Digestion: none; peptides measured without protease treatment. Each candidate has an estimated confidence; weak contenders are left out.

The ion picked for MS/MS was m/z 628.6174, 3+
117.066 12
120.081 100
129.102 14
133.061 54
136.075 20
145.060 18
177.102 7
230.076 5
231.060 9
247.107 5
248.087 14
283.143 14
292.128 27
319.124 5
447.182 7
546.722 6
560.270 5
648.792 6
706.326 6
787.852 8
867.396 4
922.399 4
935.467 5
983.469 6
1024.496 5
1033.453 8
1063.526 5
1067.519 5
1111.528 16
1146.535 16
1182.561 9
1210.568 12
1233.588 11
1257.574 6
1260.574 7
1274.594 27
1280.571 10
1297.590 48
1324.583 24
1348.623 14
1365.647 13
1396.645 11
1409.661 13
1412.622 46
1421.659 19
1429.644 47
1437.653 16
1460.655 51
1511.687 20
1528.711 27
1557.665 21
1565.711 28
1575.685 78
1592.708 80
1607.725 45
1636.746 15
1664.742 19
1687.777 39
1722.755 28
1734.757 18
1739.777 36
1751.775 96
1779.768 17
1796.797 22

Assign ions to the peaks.
117.066 [a2+] | 120.081 [imm. F] | 133.061 [y1+] | 136.075 [imm. Y] | 145.060 [b2+] | 230.076 [y2-H2O+] | 231.060 [y2-NH3+] | 248.087 [y2+] | 292.128 [b3+] | 319.124 [y3+] | 447.182 [y4+] | 560.270 [y5+] | 706.326 [y12-H2O++] | 787.852 [y13-H2O++] | 922.399 [y8-NH3+] | 1067.519 [y9+] | 1260.574 [b11-CH4SO+] | 1365.647 [y12-CH4SO+] | 1409.661 [a12+] | 1412.622 [y12-NH3+] | 1429.644 [y12+] | 1437.653 [b12+] | 1528.711 [y13-CH4SO+] | 1565.711 [b13+] | 1575.685 [y13-NH3+] | 1592.708 [y13+] | 1636.746 [b14+] | 1687.777 [b15-CH4SO+] | 1722.755 [y14-NH3+] | 1734.757 [b15-NH3+] | 1739.777 [y14+] | 1751.775 [b15+] | 1779.768 [y15-NH3+] | 1796.797 [y15+]

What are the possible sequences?
#1 SGFYSM(+15.99)QKQNHLQADN | 99%

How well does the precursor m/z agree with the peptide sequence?
m/z (calc) = 628.6162; error = +1.9 ppm.

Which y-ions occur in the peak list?
y1, y2, y3, y4, y5, y9, y12, y13, y14 and y15.

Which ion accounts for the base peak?
That's imm. F at m/z 120.081, in other words the immonium ion of phenylalanine.